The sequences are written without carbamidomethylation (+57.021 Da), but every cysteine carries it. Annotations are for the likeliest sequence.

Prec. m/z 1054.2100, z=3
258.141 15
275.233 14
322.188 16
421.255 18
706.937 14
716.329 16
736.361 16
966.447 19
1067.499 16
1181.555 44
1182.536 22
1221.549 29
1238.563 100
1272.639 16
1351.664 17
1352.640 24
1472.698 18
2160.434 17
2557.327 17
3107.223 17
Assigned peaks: y2 +FR (322.188), y3 +V (421.255), y6 +AED (736.361), y8 +TE (966.447), y9 +T (1067.499), y10 +N (1181.555), y11 +G (1238.563), y12 +I (1351.664), b3 +GIS (258.141), y11-NH3 (1221.549)
Best match: GISPTASTYDHVVLALALIGNTTEAEDVFR - very likely, 90%
Modifications: none
Elemental formula: C140H222N36O47
Precursor mass error: -0.2 ppm
Matched intensity: 62%
Bond coverage: 9 of 29
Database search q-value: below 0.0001
Source protein: Pentacotripeptide-repeat region of PRORP domain-containing protein (LtaPh_2904451, A0A640KL19)
Species: Leishmania tarentolae
Observed mass: 3159.608 Da

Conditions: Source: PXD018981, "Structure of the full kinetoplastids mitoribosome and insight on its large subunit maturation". Species listed for the study: Leishmania tarentolae and Trypanosoma cruzi cruzi. Digestion was done with trypsin. For these measurements the instrument was Q Exactive.